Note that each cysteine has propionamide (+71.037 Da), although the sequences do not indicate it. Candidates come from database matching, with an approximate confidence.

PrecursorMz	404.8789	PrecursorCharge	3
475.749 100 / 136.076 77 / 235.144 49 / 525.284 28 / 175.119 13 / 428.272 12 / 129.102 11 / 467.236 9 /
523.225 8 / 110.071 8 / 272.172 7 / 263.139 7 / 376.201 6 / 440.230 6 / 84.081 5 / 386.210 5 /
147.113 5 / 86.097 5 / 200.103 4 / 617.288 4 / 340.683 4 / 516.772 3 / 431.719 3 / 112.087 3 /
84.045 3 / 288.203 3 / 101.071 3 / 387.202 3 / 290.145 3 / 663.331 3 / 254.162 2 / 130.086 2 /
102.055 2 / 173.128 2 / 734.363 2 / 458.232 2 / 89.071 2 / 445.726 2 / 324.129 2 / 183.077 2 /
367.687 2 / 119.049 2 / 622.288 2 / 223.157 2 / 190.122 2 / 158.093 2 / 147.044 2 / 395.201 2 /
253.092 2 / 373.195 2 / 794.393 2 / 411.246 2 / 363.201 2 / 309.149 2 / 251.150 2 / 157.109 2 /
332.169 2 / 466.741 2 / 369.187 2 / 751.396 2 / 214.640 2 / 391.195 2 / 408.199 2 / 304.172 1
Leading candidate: YVAQAHDRPR (secure, 99%)
Calculated mass: 1211.6160 Da
Mass error: -0.9 ppm
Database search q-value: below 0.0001
Taxon: Bos taurus
Measured neutral mass: 1211.615 Da
Stretches of unproven order: H6-D7
Assignments: 175.119 [y_1] | 272.172 [y_2] | 428.272 [y_3] | 214.640 [y_3^2] | 340.683 [y_5^2] | 751.396 [y_6] | 376.201 [y_6^2] | 440.230 [y_7^2] | 475.749 [y_8^2] | 525.284 [y_9^2] | 263.139 [b_2] | 157.109 [y_1-18] | 158.093 [y_1-17] | 254.162 [y_2-18] | 411.246 [y_3-17] | 663.331 [y_5-17] | 332.169 [y_5-17^2] | 734.363 [y_6-17] | 367.687 [y_6-17^2] | 431.719 [y_7-17^2] | 466.741 [y_8-18^2] | 467.236 [y_8-17^2] | 516.772 [y_9-17^2] | 235.144 [a_2] | 200.103 [int AQ] | 253.092 [int HD] | 324.129 [int AHD] | 369.187 [int DRP] | 408.199 [int AQAH] | 84.045 [Q-17 immonium] | 101.071 [Q immonium] | 110.071 [H immonium] | 112.087 [R-17 immonium] | 136.076 [Y immonium]

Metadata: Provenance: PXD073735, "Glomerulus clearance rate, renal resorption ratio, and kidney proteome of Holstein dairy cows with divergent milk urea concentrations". Taxonomy: Bos taurus. Sample details: strain: German Holstein; material: kidney cortex and medulla; medium: total mixed ration, 15% crude protein. Cleavage enzyme: trypsin. Source instrument: Q Exactive HF.